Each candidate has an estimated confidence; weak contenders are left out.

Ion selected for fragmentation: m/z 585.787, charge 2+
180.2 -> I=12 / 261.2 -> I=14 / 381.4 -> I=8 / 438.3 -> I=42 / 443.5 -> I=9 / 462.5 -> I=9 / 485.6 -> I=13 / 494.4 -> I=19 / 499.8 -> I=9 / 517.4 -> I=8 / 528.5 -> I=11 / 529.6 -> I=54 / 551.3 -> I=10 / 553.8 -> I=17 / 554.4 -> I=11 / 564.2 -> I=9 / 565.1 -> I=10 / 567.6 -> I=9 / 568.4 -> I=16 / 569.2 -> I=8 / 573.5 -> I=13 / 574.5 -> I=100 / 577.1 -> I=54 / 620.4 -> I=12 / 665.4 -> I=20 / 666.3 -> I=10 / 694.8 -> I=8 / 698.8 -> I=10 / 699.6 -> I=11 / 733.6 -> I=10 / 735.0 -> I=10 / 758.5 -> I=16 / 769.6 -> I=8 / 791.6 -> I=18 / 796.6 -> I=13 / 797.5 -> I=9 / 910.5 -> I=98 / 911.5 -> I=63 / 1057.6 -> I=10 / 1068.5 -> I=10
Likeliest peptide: IM(+15.99)NMNIGFSK
ID confidence: 99%
Calculated mass: 1169.5573 Da; Backbone bonds with an ion: 7 of 9; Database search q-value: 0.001
Ions assigned: y3 (381.4) | y4 (438.3) | y5 (551.3) | y6 (665.4) | y7 (796.6) | y8 (910.5) | y9 (1057.6) | y9++ (529.6) | b2 (261.2) | b5 (620.4) | p-H2O++ (577.1) | y6 iso1 (666.3) | y8 iso1 (911.5)

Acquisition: Species in the dataset: Bathymodiolus thermophilus and Bathymodiolus azoricus. Experimental condition: material: gill tissue. For digestion, trypsin was used. MS2 resolution: low (0.5 m/z tolerance).